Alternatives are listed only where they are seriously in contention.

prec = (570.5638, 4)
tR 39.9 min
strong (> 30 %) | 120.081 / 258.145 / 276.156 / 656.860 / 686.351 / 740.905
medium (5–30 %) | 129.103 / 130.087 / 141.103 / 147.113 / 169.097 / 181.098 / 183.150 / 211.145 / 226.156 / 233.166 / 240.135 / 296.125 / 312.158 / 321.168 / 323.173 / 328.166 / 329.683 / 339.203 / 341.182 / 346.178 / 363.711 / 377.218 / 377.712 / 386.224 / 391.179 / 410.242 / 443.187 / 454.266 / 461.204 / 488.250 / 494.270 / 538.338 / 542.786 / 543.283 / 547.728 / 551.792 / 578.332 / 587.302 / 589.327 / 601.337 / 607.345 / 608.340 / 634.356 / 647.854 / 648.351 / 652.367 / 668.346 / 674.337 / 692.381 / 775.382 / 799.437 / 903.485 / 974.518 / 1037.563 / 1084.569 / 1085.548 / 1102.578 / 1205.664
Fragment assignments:
y12++	656.86
F immonium	120.08
y14++	740.91
b6	686.35
y2	276.16
y2-H2O	258.15
y7	775.38
int(PA-CO)	141.10
int(IP-CO)	183.15
y1-H2O	129.10
int(PA)	169.10
int(PIQ)	339.20
y9	974.52
y5	587.30
int(IP)	211.15
b3	341.18
y8	903.49
y10-NH3++	543.28
y13++	692.38
b7	799.44
y10-NH3	1085.55
y6	674.34
y1	147.11
y3	391.18
y10++	551.79
b2	226.16
y10	1102.58
int(APIQ)	410.24
b6-H2O	668.35
y14+++	494.27
int(PVD)	312.16
y11++	608.34
int(PTF-H2O)	328.17
int(PIQAK)	538.34
y10-H2O	1084.57
y12-NH3++	648.35
y10-H2O++	542.79
y1-NH3	130.09
int(PTF)	346.18
int(PAPIQA)	578.33
y12-H2O++	647.85
int(DPTF)	461.20
b3-H2O	323.17
Candidates:
1. PKDPTFIPAPIQAKTSPVDEK (99%)
Formula: C104H167N25O32; Mass error: +2.3 ppm; Matched intensity: 79%; Cleavages seen: 16 of 20; Source protein: Angiotensinogen (AGT, P01019); Neutral mass: 2278.226 Da

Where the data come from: Sample organism: Homo sapiens. The digesting enzyme was trypsin. Precursors were fragmented using HCD.